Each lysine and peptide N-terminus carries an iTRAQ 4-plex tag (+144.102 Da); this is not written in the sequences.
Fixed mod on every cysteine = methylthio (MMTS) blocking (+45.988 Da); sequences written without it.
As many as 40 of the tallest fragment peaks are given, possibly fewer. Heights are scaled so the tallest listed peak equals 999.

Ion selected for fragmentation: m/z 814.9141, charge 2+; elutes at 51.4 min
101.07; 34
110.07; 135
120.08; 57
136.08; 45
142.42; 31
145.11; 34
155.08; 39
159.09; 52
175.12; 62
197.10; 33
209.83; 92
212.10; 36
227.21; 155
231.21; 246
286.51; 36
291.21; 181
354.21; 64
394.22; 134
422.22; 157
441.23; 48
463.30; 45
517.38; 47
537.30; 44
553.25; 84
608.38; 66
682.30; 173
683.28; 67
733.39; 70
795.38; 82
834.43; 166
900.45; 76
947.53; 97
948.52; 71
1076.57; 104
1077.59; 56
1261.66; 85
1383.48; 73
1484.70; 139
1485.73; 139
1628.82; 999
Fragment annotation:
immonium F	120.08
immonium Y	136.08
whole tag	145.11
y1	175.12
y3-NH3	354.21
a3	394.22
b3	422.22
b4	553.25
b5	682.30
y7	733.39
b6	795.38
y8	834.43
y9	947.53
y10	1076.57
p	1628.82
Top candidate: GGYMEITGFSAPVR
Assignment confidence: very likely, 90%
Molecular formula: C70[13C]3H113N18[15N]O21S
Calculated mass: 1627.8150 Da
Precursor error: -0.8 ppm
Precursor neutral mass: 1627.814 Da
Residues the ladder does not order: G1-Y3, G8-V13

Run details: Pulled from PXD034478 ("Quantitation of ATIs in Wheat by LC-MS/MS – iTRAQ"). Species listed for the study: Triticum aestivum and Triticum turgidum subsp. durum. Flour extracted with 50% 1-propanol/Tris/DTT (total extractable protein), acetone precipitation, trypsin digestion, iTRAQ 4-plex labelling, high-pH RP fractionation into 12 fractions, nanoLC on PepMap C18 with Q Exactive HF DDA. Recorded for this sample: material: wholemeal flour (grain); extract: total extractable protein (50% 1-propanol, Tris-HCl, DTT), tryptic peptides; itraq mix: control cultivar (114, 116) and ATI-silenced line (115, 117). Digest: trypsin. The data come from Q Exactive HF.